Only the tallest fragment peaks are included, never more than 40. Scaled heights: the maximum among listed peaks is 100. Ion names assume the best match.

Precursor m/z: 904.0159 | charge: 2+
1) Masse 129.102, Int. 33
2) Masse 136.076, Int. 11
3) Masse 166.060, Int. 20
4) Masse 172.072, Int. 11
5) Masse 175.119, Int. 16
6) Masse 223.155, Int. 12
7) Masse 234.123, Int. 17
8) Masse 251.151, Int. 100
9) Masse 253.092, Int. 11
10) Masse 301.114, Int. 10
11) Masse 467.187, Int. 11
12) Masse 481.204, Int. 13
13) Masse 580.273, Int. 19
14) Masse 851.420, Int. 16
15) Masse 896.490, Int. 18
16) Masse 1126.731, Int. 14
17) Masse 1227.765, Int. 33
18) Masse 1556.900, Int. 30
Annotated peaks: 1126.731 [y11]; 1227.765 [y12]; 1556.900 [y15]; 251.151 [b2]; 481.204 [b4]; 580.273 [b5]; 851.420 [b8]; 129.102 [y1-H2O]; 223.155 [a2]; 253.092 [int HD]; 467.187 [int HDDV]
Candidate: LHDDVTAVITLQVIAAK (prob. 0.90)
Chemical formula: C81H139N21O25 | Monoisotopic mass: 1806.0251 Da | Explained intensity: 74% | Bond coverage: 5 of 16 | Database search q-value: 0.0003 | Observed mass: 1806.017 Da

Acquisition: The sample under study is from Microbacterium sp. Sample details: strain: HG3. Digestion enzyme: trypsin. The experiment used Q Exactive HF as its mass spectrometer.